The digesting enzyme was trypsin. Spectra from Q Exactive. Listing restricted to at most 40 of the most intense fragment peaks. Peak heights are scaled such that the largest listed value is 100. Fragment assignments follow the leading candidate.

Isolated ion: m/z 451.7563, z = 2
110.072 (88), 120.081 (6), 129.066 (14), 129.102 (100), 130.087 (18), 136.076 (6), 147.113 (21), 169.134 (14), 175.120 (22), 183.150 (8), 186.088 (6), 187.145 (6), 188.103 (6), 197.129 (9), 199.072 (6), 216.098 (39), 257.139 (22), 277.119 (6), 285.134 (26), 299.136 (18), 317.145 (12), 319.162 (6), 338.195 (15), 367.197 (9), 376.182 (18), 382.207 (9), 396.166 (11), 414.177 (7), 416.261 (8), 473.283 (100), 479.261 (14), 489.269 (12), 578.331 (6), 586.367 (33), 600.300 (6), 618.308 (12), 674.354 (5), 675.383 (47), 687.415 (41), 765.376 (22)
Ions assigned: {"y5": 473.28, "y7": 687.42, "b2": 216.10, "y6": 586.37, "y1": 175.12, "b3-H2O": 299.14, "b3": 317.15, "y4": 416.26, "b2-NH3": 199.07, "a2": 188.10}
Putative IDs:
1. TNTIGAVAR, probability 99%
Mass error: -0.1 ppm
Explained intensity: 34%
Backbone bonds with an ion: 5 of 8
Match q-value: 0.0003
Neutral mass: 901.498 Da
Residues the ladder does not order: T1-N2, A6-A8